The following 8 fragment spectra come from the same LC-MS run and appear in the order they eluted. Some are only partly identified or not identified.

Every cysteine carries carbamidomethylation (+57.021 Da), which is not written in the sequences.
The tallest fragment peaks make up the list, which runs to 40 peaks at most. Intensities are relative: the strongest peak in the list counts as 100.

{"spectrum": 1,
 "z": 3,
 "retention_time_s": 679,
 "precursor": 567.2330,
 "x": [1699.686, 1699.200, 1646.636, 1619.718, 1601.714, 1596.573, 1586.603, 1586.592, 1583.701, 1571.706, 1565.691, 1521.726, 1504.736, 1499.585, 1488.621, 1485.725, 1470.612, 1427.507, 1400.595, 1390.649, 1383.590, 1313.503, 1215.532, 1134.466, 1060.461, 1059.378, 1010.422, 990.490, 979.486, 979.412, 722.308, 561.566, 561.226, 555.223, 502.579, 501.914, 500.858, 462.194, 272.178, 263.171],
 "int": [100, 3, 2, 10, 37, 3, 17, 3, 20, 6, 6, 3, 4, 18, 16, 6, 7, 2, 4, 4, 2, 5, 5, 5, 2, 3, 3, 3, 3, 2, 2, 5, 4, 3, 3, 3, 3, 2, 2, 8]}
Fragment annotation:
precursor: 1699.686
y12: 1499.585
y13: 1586.603
y13-H3PO4: 1488.621
y4^2: 263.171
y10: 1313.503
precursor-NH3^3: 561.566
y10-H3PO4: 1215.532
precursor-H2O^3: 561.226
b7-H3PO4: 722.308
Assignment: LSGEHS[+79.9663]ESST[+79.9663]PRPR, 25%; else LSGEHSES[+79.9663]ST[+79.9663]PRPR, 15%; else LSGEHS[+79.9663]ES[+79.9663]STPRPR, 10%; else LSGEHS[+79.9663]ESS[+79.9663]TPRPR, 10%
Positional isomers that this scan does not fully resolve.
Measured neutral mass: 1698.677 Da

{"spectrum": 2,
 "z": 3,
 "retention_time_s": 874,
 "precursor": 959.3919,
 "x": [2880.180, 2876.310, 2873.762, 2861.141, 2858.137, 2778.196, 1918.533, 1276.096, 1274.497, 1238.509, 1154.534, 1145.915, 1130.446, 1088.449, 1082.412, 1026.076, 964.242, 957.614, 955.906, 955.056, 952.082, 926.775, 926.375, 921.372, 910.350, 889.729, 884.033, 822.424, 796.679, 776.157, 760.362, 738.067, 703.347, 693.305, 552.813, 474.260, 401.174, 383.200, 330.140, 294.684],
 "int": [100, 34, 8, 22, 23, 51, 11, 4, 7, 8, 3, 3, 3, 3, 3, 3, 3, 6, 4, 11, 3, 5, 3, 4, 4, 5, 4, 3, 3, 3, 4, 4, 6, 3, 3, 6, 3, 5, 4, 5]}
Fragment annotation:
y23^2: 1238.509
y10^2: 474.260
y5^2: 294.684
b3: 330.140
y26^3: 921.372
y15^2: 760.362
b4: 401.174
Assignment: NNTAAETEDDES[+79.9663]DGEDRGGGTSGSLRR, 45%; else NNTAAET[+79.9663]EDDESDGEDRGGGTSGSLRR, 10%
Positional isomers that this scan does not fully resolve.
Measured neutral mass: 2875.154 Da

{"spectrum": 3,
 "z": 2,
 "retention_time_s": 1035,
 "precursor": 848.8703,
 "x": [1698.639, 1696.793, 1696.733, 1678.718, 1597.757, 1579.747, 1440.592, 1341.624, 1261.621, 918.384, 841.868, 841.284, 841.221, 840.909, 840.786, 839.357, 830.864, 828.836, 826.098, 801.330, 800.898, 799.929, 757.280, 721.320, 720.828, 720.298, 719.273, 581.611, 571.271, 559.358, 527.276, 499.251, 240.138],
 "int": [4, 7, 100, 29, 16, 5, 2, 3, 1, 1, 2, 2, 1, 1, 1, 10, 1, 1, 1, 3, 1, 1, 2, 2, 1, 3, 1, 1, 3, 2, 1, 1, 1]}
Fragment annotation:
precursor: 1696.733
y7: 839.357
y13^2: 720.298
b5: 571.271
y13-H3PO4: 1341.624
y5-H3PO4: 499.251
b2-H2O: 240.138
Assignment: EKPTDTEGLEGS[+79.9663]PEK, 90%
Chemical formula: C67H110N17O32P; Source protein: Protein phosphatase 1 regulatory subunit 12B (PPP1R12B, O60237); Measured neutral mass: 1695.726 Da

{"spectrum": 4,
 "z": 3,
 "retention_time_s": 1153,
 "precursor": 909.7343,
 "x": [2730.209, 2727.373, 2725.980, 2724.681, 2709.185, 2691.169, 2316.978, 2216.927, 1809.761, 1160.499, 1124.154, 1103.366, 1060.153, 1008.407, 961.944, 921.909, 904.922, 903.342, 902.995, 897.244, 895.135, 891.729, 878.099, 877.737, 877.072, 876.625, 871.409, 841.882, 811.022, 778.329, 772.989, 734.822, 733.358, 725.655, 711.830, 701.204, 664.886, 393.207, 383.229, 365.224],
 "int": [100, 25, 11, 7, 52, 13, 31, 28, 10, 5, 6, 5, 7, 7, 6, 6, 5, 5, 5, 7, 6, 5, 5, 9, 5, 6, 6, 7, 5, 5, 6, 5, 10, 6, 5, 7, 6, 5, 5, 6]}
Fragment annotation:
y21: 2316.978
y7: 733.358
b9: 1008.407
y13^2: 711.830
precursor-H3PO4^3: 877.072
b4-H2O: 393.207
Assignment: EPAITSQNS[+79.9663]PEAREESTSSGNVSNR, 35%; else EPAITS[+79.9663]QNSPEAREESTSSGNVSNR, 10%; else EPAIT[+79.9663]SQNSPEAREESTSSGNVSNR, 5%
Positional isomers that this scan does not fully resolve.
Measured neutral mass: 2726.181 Da

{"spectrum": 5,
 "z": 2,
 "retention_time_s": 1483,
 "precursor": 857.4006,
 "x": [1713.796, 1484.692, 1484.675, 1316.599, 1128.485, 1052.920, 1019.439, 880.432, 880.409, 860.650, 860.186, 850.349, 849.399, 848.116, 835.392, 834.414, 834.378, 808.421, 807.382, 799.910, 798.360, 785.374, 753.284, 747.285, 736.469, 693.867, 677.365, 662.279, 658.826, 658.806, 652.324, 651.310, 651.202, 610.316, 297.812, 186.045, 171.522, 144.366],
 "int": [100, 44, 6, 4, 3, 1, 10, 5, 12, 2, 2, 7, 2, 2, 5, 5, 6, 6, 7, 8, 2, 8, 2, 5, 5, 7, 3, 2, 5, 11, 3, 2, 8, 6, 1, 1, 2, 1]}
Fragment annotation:
precursor: 1713.796
y15: 1484.692
b10: 880.409
y13^2: 658.806
y15-H3PO4^2: 693.867
precursor-H3PO4^2: 808.421
y8: 834.378
y13: 1316.599
Assignment: GATPAPQAGEPS[+79.9663]PGLGAR, 60%
Measured neutral mass: 1712.787 Da

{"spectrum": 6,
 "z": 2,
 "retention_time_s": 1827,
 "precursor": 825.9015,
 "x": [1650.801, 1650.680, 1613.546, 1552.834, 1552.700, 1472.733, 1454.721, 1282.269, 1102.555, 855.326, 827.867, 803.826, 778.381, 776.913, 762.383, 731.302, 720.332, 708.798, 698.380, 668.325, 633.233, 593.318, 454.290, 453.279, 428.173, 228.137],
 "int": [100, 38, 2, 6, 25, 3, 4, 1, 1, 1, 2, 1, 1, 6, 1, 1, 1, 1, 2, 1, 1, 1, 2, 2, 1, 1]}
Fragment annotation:
precursor: 1650.801
precursor-H3PO4^2: 776.913
b5-H3PO4: 453.279
Assignment: GAKLT[+79.9663]PEEEEILNK, 60%
Measured neutral mass: 1649.788 Da

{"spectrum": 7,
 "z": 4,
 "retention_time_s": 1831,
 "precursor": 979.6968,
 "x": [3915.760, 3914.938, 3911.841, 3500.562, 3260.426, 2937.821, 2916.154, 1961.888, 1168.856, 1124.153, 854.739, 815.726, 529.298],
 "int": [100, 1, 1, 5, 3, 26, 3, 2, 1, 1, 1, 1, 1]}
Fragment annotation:
precursor: 3915.760
y32: 3500.562
b6: 529.298
Assignment: SGSALLQSQSSTEDPKDEPAELKPDSEDLSSQSS[+79.9663]ASK, 10%; else SGSALLQSQSSTEDPKDEPAELKPDSEDLSSQS[+79.9663]SASK, 10%; else SGSALLQSQSSTEDPKDEPAELKPDSEDLSS[+79.9663]QSSASK, 10%; else SGSALLQSQSSTEDPKDEPAELKPDSEDLSSQSSAS[+79.9663]K, 10%
Positional isomers that this scan does not fully resolve.
Measured neutral mass: 3914.758 Da

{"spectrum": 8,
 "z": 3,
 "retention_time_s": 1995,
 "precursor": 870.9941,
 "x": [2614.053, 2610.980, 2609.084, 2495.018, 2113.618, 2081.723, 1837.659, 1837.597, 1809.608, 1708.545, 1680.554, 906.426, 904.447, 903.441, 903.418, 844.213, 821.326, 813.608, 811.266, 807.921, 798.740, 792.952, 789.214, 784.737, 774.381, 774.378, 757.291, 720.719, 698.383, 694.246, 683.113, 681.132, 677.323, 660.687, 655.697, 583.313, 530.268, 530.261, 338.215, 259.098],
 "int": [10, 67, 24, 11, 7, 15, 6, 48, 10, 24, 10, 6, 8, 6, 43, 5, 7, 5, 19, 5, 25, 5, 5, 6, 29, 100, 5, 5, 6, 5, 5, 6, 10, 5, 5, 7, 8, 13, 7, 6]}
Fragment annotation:
y6: 774.378
b14: 1837.597
y7: 903.418
b13: 1708.545
b16: 2081.723
y4: 530.261
a13: 1680.554
y5: 677.323
a14: 1809.608
b10-NH3^2: 660.687
Assignment: EKEDNS[+79.9663]S[+79.9663]EEEEEIEPFPEER, 60%
Measured neutral mass: 2609.960 Da

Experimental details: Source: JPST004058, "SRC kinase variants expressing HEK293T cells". Taxon: Homo sapiens. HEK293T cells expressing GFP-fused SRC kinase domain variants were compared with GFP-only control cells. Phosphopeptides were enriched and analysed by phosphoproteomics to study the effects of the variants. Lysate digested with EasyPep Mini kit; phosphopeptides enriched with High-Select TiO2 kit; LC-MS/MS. Sample details: strain: HEK293T; material: cell lysate; extract: TiO2 phosphopeptide enrichment; genotype: GFP only (control). Protease used: trypsin.